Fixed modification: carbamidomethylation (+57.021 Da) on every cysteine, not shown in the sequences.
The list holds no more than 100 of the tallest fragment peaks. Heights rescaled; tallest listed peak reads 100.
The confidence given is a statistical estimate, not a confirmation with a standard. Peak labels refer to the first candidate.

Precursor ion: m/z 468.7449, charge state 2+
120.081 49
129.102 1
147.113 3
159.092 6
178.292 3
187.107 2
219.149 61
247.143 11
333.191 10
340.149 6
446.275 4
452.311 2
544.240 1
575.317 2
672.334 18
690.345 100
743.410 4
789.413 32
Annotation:
147.113  y1 +K
333.191  y2 +W
446.275  y3 +L
575.317  y4 +E
690.345  y5 +S[+27.9949]
789.413  y6 +V
247.143  b2 +FV
129.102  y1-18
672.334  y5-18
219.149  a2
544.240  int S[+27.9949]ELW
120.081  immonium F
159.092  immonium W
Best match: FVS[+27.9949]ELWK
Assignment confidence: highly likely, 90%
Not ruled out: n/a
Molecular formula: C46H65N9O12; Error: -0.0 ppm; Backbone bonds with an ion: 6 of 6; Organism: Mus musculus; Residues whose order the peaks leave open: none

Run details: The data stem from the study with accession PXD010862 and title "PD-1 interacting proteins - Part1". Origin (species): Mus musculus. Sample conditions: material: CD4+ effector T cells; extract: Strep-Tactin affinity purification of PD-1 complexes. Proteolytic enzyme: trypsin. The instrument in this experiment was Orbitrap Fusion Lumos. Fragment m/z values are singly charged equivalents where a charge could be assigned, and as recorded otherwise.